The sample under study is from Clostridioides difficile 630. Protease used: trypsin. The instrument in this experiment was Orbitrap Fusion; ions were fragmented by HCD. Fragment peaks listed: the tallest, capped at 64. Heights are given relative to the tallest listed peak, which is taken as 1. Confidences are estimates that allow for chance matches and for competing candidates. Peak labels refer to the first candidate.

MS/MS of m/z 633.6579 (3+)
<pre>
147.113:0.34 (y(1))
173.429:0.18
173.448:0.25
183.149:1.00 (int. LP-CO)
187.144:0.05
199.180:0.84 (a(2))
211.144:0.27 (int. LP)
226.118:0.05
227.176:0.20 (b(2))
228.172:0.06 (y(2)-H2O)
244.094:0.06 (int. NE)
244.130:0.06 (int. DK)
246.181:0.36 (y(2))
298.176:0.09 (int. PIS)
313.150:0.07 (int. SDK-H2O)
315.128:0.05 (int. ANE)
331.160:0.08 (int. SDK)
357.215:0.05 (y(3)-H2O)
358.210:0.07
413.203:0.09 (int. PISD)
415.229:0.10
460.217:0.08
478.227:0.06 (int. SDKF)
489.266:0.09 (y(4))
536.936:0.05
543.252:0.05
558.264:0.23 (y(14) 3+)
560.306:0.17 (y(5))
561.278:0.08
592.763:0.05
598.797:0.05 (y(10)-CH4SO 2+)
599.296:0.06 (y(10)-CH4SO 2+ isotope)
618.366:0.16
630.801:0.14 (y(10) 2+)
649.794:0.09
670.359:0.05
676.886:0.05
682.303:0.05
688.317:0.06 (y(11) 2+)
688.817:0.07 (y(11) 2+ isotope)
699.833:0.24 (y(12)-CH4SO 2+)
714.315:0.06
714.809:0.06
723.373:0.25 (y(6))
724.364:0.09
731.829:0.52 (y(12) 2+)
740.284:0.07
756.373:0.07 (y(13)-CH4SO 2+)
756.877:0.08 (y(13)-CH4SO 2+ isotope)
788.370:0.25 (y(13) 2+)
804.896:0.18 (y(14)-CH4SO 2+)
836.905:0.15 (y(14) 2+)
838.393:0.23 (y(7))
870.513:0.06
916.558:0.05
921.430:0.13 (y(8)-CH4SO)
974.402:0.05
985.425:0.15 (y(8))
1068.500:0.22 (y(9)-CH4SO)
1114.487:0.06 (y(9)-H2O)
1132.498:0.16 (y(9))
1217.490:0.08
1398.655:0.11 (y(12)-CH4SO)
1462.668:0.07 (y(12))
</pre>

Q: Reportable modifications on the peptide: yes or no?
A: The answer is yes: oxidation on M9.

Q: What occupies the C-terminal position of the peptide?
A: Lysine, i.e. K.

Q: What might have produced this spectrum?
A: ILPISDKFM[+15.9949]DYANEVK - 99%